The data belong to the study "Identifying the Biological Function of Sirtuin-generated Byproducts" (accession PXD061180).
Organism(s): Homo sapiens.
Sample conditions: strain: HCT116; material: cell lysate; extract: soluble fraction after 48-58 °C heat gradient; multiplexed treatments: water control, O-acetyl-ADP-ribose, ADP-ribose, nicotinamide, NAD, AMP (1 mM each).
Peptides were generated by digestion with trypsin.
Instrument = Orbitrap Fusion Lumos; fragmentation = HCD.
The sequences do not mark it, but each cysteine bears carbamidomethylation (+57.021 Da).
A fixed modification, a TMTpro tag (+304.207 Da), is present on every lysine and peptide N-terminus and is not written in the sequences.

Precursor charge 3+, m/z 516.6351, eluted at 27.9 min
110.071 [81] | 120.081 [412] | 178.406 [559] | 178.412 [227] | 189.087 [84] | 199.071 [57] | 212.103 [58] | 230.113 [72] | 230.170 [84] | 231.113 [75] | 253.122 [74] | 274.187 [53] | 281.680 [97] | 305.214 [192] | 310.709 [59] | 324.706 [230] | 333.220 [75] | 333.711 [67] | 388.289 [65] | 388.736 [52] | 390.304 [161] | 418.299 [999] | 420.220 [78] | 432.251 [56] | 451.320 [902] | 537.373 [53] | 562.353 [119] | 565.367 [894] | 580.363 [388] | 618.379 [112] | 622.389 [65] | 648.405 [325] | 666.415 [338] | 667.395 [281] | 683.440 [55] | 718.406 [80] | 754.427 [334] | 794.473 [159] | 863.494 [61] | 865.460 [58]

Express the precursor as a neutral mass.
With 1.00728 as the proton mass, (m/z − 1.00728) × 3 = 1546.883 Da.

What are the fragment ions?
| m/z | ion |
|---|---|
| 451.320 | y1+ |
| 580.363 | y2+ |
| 667.395 | y3+ |
| 754.427 | y4+ |
| 418.299 | b1+ |
| 565.367 | b2+ |
| 666.415 | b3+ |
| 794.473 | b4+ |
| 562.353 | y2-H2O+ |
| 281.680 | y2-H2O++ |
| 865.460 | y5-NH3+ |
| 648.405 | b3-H2O+ |
| 863.494 | b5-H2O+ |
| 390.304 | a1+ |
| 537.373 | a2+ |
| 212.103 | TQ-H2O internal |
| 230.113 | TQ internal |
| 120.081 | imm(F) |
| 305.214 | whole tag |

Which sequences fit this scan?
IFTQSSEK, 99%